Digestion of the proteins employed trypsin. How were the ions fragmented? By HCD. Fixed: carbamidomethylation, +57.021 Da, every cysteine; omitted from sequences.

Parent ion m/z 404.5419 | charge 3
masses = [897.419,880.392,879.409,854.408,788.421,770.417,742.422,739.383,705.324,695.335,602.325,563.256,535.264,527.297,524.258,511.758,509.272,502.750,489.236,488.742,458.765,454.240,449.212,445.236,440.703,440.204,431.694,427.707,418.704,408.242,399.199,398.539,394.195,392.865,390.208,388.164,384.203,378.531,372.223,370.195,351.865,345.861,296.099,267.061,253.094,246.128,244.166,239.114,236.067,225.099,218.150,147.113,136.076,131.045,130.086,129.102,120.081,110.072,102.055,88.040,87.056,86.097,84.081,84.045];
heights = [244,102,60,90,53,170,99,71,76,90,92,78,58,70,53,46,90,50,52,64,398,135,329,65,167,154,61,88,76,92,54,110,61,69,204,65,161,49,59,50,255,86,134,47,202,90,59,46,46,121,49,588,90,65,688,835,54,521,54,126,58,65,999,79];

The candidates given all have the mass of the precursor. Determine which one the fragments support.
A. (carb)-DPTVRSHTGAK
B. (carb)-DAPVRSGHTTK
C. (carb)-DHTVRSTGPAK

(C)
For the b and y ions, the match counts are 4 for A, 2 for B and 9 for C.

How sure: 99%
Assignments: y1 = 147.113; y2 = 218.150; y4 = 372.223; y8(2+) = 408.242; y9(2+) = 458.765; y10(2+) = 527.297; y10(3+) = 351.865; b2 = 296.099; b8 = 897.419; b8(2+) = 449.212; y1-H2O = 129.102; y1-NH3 = 130.086; b8-H2O = 879.409; b8-NH3 = 880.392; b8-H2O(2+) = 440.204; b8-NH3(2+) = 440.703; a1 = 131.045; p-H2O(3+) = 398.539; internal-HT = 239.114; immonium K-NH3 = 84.081; immonium D = 88.040; immonium H = 110.072